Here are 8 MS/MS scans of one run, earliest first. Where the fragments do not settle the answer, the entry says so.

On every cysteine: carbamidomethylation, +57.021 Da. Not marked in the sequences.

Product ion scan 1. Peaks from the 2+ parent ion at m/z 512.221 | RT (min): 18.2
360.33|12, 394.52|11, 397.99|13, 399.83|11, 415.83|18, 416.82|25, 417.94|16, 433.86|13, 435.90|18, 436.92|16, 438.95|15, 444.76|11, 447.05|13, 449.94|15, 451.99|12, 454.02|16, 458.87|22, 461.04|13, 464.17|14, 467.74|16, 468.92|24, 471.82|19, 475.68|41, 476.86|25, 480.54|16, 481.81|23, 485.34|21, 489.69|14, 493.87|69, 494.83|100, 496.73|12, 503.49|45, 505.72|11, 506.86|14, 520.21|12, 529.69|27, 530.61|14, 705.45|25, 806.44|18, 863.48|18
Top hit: CGTGQCNVK
Confidence: high
Not ruled out: none
Elemental formula: C38H66N14O15S2 | Theoretical neutral mass: 1022.4274 Da | Backbone bonds with an ion: 5 of 8 | Precursor neutral mass: 1022.427 Da | Stretches of unproven order: G4-Q5, N7-K9
Ion assignments: 360.33 y3, 520.21 y4, 705.45 y6, 806.44 y7, 863.48 y8, 503.49 precursor-H2O^2+

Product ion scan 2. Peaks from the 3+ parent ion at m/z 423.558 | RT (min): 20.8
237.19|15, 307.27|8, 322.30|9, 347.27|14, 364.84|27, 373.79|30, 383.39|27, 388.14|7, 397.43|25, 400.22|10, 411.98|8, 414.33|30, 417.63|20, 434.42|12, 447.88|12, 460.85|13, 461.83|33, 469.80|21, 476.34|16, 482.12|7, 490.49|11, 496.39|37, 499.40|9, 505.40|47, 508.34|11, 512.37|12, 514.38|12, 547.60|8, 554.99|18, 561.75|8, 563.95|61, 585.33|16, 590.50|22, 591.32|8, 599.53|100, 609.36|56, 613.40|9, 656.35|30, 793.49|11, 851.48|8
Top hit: none found
Precursor neutral mass: 1267.652 Da

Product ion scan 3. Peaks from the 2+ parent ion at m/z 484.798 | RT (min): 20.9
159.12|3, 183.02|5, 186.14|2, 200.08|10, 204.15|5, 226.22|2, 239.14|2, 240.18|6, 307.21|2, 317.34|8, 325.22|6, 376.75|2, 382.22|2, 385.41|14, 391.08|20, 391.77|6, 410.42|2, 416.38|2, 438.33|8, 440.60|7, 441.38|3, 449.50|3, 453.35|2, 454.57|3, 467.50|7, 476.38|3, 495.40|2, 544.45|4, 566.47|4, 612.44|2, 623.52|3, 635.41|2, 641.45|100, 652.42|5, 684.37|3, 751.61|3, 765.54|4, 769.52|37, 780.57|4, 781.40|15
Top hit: AKKPAGATPK
Confidence: moderate
Not ruled out: none
Precursor neutral mass: 967.581 Da
Ion assignments: 416.38 y4, 544.45 y6, 641.45 y7, 769.52 y8, 385.41 y8^2+, 449.50 y9^2+, 200.08 b2, 623.52 y7-H2O, 751.61 y8-H2O

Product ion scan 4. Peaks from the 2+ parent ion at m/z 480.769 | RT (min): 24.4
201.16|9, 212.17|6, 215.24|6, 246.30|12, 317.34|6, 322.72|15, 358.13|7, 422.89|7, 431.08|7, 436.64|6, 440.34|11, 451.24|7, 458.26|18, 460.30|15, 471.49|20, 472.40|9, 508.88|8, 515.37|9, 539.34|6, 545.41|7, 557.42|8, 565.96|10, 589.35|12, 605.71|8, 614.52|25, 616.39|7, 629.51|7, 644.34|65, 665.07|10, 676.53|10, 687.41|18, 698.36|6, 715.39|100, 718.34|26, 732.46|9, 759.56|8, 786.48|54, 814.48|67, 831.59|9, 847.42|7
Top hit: none found
Precursor neutral mass: 959.523 Da

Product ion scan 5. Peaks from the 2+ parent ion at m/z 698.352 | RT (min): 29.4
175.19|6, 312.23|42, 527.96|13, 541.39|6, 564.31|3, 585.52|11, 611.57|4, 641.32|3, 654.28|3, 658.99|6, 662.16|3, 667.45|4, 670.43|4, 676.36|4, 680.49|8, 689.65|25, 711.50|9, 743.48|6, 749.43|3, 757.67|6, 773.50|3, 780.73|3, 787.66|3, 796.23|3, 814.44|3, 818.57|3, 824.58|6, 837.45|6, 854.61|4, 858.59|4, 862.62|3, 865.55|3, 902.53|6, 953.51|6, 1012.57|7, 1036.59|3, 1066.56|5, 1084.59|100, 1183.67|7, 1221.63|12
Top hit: no reliable match
Precursor neutral mass: 1394.689 Da

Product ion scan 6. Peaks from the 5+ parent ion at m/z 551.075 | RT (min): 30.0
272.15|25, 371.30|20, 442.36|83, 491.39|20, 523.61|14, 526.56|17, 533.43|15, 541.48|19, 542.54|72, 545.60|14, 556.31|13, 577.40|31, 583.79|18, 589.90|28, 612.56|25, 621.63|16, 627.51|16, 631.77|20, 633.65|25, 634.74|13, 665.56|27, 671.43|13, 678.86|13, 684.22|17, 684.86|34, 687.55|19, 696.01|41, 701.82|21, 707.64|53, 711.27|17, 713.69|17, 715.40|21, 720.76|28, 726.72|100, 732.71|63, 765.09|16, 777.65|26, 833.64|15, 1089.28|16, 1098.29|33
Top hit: unassigned
Precursor neutral mass: 2750.339 Da

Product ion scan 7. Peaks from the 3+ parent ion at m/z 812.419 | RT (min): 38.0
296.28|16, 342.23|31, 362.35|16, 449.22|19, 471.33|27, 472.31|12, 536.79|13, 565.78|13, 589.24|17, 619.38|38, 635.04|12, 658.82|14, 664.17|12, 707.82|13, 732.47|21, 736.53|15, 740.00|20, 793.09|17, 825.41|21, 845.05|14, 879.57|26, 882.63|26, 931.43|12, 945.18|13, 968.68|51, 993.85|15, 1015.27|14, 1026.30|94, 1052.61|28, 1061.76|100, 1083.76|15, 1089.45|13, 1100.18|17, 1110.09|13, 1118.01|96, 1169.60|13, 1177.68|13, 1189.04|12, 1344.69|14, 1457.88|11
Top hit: VTLADGDDTRDVGQLFLGLSGTGK
Confidence: very high
Not ruled out: none
Elemental formula: C104H171N29O38 | Theoretical neutral mass: 2434.2340 Da | Backbone bonds with an ion: 12 of 23 | Precursor neutral mass: 2434.235 Da | Stretches of unproven order: V1-T2, G6-D7, T9-V12, G13-L15, G18-L19, G21-K24
Ion assignments: 362.35 y4, 449.22 y5, 619.38 y7, 732.47 y8, 879.57 y9, 1177.68 y12, 589.24 y12^2+, 825.41 y16^2+, 882.63 y17^2+, 968.68 y19^2+, 1026.30 y20^2+, 1061.76 y21^2+, 1118.01 y22^2+, 993.85 b19^2+, 1052.61 y21-H2O^2+, 296.28 b3-H2O

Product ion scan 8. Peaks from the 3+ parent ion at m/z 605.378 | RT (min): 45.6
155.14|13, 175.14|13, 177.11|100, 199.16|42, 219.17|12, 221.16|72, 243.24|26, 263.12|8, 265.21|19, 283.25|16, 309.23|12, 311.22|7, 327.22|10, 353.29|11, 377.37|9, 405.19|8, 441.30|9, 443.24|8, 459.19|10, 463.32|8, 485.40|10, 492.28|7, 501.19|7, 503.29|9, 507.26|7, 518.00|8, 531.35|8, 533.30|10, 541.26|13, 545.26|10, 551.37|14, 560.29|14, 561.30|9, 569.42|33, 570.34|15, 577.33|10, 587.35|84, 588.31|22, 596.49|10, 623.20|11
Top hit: no confident match
Precursor neutral mass: 1813.112 Da

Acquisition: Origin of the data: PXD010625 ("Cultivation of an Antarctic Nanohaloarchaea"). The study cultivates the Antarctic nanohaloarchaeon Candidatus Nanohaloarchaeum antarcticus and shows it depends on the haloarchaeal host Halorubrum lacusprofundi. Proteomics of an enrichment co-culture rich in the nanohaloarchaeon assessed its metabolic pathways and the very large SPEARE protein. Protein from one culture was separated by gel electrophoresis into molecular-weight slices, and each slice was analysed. Experimental condition: run type: fraction series; organism: Candidatus Nanohaloarchaeum antarcticus with Halorubrum lacusprofundi (enrichment co-culture); material: cells (whole cell protein extract); extract: SDS-PAGE gel slice, in-gel trypsin digest; fraction: gel slice 52-95 kDa. Proteolysis: trypsin. The instrument in this experiment was Orbitrap Fusion Lumos. MS2 resolution: low (0.5 m/z tolerance).